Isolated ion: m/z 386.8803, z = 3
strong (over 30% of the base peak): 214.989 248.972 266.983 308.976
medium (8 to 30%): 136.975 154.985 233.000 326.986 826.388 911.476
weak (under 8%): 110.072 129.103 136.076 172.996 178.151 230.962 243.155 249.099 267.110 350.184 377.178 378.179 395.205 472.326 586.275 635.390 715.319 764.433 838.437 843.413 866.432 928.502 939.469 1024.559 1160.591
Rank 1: KEHEYRLLA
Est. probability: 90%
Formula: C52H83N15O15
Monoisotopic mass: 1157.6193 Da
Cleavages seen: 4 of 8
From protein: Zinc finger protein RFP (TRIM27, P14373)
Protein positions: 194-202
Protein's organism: Homo sapiens
Measured neutral mass: 1157.619 Da
Peak annotations: [(110.072, "Imm-H"), (136.076, "Imm-Y"), (378.179, "b3-NH3"), (395.205, "b3"), (472.326, "y4"), (635.390, "y5"), (764.433, "y6"), (826.388, "b6-NH3"), (843.413, "b6"), (939.469, "b7-NH3")]

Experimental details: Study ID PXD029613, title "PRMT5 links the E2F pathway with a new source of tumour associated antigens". Source organism: Homo sapiens. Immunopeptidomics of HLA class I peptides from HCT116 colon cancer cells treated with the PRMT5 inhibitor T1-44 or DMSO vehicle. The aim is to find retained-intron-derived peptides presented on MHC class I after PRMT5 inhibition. HLA class I complexes immunoprecipitated with W6/32 antibody, eluted with acetic acid, peptides separated on ProSwift RP-1S into two pooled fractions (even/odd), label-free, Orbitrap Fusion Lumos. Recorded for this sample: strain: HCT116; material: colon cancer cells. Protease treatment was omitted before the peptides were measured. Instrument used: Orbitrap Fusion Lumos.